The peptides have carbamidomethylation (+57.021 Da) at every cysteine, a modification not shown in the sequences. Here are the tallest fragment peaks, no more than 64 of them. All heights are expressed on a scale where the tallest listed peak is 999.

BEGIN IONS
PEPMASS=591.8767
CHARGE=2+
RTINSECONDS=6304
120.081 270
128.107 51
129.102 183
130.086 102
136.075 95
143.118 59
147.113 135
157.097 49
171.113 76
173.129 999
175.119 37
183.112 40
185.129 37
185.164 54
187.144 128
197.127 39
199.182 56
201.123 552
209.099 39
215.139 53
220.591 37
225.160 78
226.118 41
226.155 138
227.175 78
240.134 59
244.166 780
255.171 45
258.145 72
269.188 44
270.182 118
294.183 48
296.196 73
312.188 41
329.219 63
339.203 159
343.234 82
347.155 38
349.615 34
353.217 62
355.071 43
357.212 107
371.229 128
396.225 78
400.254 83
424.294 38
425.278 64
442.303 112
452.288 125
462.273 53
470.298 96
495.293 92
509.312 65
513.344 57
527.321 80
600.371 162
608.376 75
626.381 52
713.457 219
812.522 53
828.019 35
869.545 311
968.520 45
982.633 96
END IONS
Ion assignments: a2 = 173.129, y2 = 244.166, b2 = 201.123, y9 = 869.545, y7 = 713.457, y1-18 = 129.102, y6 = 600.371, y2-18 = 226.155, y1 = 147.113, b4 = 371.229, b5-18 = 452.288, internal IGV = 270.182, a5 = 442.303, internal GVLS = 357.212, y1-17 = 130.086, y10 = 982.633, b5 = 470.298, y4 = 400.254, y3 = 343.234, internal LI = 227.175, internal IG = 171.113, b3-18 = 296.196, internal SLG = 258.145, b4-18 = 353.217, internal IG-28 = 143.118, internal SLG-18 = 240.134, y5 = 513.344, internal LI-28 = 199.182, y8 = 812.522, internal GV = 157.097, b2-18 = 183.112, internal VP = 197.127
Call: SLIGVLSLGVPK (very strong)
Mods: none | Monoisotopic mass: 1181.7384 Da | Precursor error: +0.4 ppm | Matched intensity: 72% | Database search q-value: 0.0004 | Measured neutral mass: 1181.739 Da | Order not shown by the fragments: S1-L2

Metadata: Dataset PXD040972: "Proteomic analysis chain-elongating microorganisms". Sample details: organism: Clostridium kluyveri-dominated enrichment culture; material: cell pellet; medium: mineral medium. The proteins had been digested by trypsin. The mass spectrometer used was Q Exactive, with HCD as the fragmentation method.